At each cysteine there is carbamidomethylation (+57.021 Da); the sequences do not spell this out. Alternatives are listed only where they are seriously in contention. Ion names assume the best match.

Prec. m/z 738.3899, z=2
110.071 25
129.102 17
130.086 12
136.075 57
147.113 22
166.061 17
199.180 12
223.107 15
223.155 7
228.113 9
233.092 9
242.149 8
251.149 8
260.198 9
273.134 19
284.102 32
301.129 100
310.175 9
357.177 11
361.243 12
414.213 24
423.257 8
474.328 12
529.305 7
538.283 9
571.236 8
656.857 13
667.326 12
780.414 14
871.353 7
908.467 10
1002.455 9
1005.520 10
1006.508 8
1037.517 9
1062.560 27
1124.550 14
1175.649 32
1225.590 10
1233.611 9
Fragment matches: 147.113 [y_1], 260.198 [y_2], 361.243 [y_3], 474.328 [y_4], 1062.560 [y_10], 1175.649 [y_11], 656.857 [y_12++], 301.129 [b_2], 414.213 [b_3], 1002.455 [b_9], 129.102 [y_1-H2O], 130.086 [y_1-NH3], 871.353 [b_8-H2O], 273.134 [a_2], 223.155 [int HL-CO], 251.149 [int HL], 110.071 [imm H], 136.075 [imm Y]
Rank 1: YHLSDDGTILTIK, firm
Modified residues: none; Monoisotopic mass: 1474.7668 Da; Matched intensity: 62%; Cleavages seen: 7 of 12; Species: Mytilus edulis; Precursor neutral mass: 1474.765 Da

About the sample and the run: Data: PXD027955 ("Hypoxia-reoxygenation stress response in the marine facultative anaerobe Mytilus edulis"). The origin of the sample is Mytilus edulis. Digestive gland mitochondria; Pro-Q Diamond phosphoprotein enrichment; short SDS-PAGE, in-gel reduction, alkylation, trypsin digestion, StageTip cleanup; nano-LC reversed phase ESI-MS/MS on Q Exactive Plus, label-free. Sample conditions: material: digestive gland mitochondria; extract: phosphoprotein enrichment; treatment: hypoxia-reoxygenation (10 min anoxia, 15 min reoxygenation). Digest: trypsin.